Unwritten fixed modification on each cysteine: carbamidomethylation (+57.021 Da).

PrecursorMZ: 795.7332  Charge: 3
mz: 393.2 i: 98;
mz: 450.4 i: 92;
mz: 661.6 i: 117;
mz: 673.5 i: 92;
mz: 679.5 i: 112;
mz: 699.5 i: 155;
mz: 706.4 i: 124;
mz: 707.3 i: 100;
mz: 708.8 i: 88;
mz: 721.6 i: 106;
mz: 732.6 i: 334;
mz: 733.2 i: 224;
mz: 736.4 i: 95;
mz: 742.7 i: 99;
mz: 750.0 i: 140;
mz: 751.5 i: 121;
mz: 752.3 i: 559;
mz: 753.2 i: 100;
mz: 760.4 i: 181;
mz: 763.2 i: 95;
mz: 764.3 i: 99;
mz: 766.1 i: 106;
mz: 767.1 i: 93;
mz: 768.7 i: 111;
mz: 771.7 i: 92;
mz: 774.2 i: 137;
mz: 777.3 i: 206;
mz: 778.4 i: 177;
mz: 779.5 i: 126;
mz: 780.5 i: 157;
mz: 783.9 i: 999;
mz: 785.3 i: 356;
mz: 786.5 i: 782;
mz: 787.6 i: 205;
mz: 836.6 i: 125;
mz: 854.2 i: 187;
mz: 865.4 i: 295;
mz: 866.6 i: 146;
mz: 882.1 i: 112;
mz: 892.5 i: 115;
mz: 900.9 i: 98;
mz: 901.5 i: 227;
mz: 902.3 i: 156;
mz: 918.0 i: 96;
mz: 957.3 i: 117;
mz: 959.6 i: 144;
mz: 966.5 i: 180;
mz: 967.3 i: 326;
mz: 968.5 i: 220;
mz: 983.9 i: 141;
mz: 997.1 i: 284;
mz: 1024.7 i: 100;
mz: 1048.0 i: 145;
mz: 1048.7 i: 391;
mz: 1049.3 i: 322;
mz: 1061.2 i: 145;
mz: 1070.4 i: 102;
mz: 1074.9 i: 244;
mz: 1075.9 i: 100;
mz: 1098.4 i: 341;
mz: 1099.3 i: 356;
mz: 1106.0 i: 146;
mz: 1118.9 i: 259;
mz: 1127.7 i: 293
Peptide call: ELCDQHGILLIADEVQTGFAR, probability 90%
Modifications: only the fixed ones
Molecular formula: C103H165N29O34S
Calculated monoisotopic mass: 2384.1794 Da
Explained intensity: 10%
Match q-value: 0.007
Protein's organism: Rhizobium johnstonii
Labelled peaks:
mz: 393.2 i: 98 ann: y3;
mz: 450.4 i: 92 ann: y4;
mz: 661.6 i: 117 ann: ?;
mz: 673.5 i: 92 ann: ?;
mz: 679.5 i: 112 ann: y6;
mz: 699.5 i: 155 ann: ?;
mz: 706.4 i: 124 ann: ?;
mz: 707.3 i: 100 ann: ?;
mz: 708.8 i: 88 ann: ?;
mz: 721.6 i: 106 ann: ?;
mz: 732.6 i: 334 ann: ?;
mz: 733.2 i: 224 ann: ?;
mz: 736.4 i: 95 ann: ?;
mz: 742.7 i: 99 ann: ?;
mz: 750.0 i: 140 ann: ?;
mz: 751.5 i: 121 ann: ?;
mz: 752.3 i: 559 ann: ?;
mz: 753.2 i: 100 ann: ?;
mz: 760.4 i: 181 ann: y7-H2O;
mz: 763.2 i: 95 ann: ?;
mz: 764.3 i: 99 ann: ?;
mz: 766.1 i: 106 ann: ?;
mz: 767.1 i: 93 ann: ?;
mz: 768.7 i: 111 ann: ?;
mz: 771.7 i: 92 ann: ?;
mz: 774.2 i: 137 ann: ?;
mz: 777.3 i: 206 ann: ?;
mz: 778.4 i: 177 ann: ?;
mz: 779.5 i: 126 ann: ?;
mz: 780.5 i: 157 ann: ?;
mz: 783.9 i: 999 ann: ?;
mz: 785.3 i: 356 ann: ?;
mz: 786.5 i: 782 ann: ?;
mz: 787.6 i: 205 ann: ?;
mz: 836.6 i: 125 ann: ?;
mz: 854.2 i: 187 ann: b15^2;
mz: 865.4 i: 295 ann: ?;
mz: 866.6 i: 146 ann: ?;
mz: 882.1 i: 112 ann: ?;
mz: 892.5 i: 115 ann: ?;
mz: 900.9 i: 98 ann: ?;
mz: 901.5 i: 227 ann: ?;
mz: 902.3 i: 156 ann: ?;
mz: 918.0 i: 96 ann: b16^2;
mz: 957.3 i: 117 ann: ?;
mz: 959.6 i: 144 ann: ?;
mz: 966.5 i: 180 ann: ?;
mz: 967.3 i: 326 ann: ?;
mz: 968.5 i: 220 ann: ?;
mz: 983.9 i: 141 ann: ?;
mz: 997.1 i: 284 ann: b18^2;
mz: 1024.7 i: 100 ann: ?;
mz: 1048.0 i: 145 ann: ?;
mz: 1048.7 i: 391 ann: ?;
mz: 1049.3 i: 322 ann: ?;
mz: 1061.2 i: 145 ann: ?;
mz: 1070.4 i: 102 ann: b19^2;
mz: 1074.9 i: 244 ann: ?;
mz: 1075.9 i: 100 ann: ?;
mz: 1098.4 i: 341 ann: ?;
mz: 1099.3 i: 356 ann: ?;
mz: 1106.0 i: 146 ann: b20^2;
mz: 1118.9 i: 259 ann: ?;
mz: 1127.7 i: 293 ann: ?

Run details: This one is from Rhizobium johnstonii 3841. Recorded for this sample: strain: 3841; material: bacterial cells (nodule bacteroids mixed with free-living cells); mix: unlabelled pea nodule bacteroids vs 15N-labelled free-living cells (AMS with succinate). Protease: trypsin. MS2 spectra: CID, acquired on LTQ Orbitrap. Fragment m/z values are accurate only to about 0.5.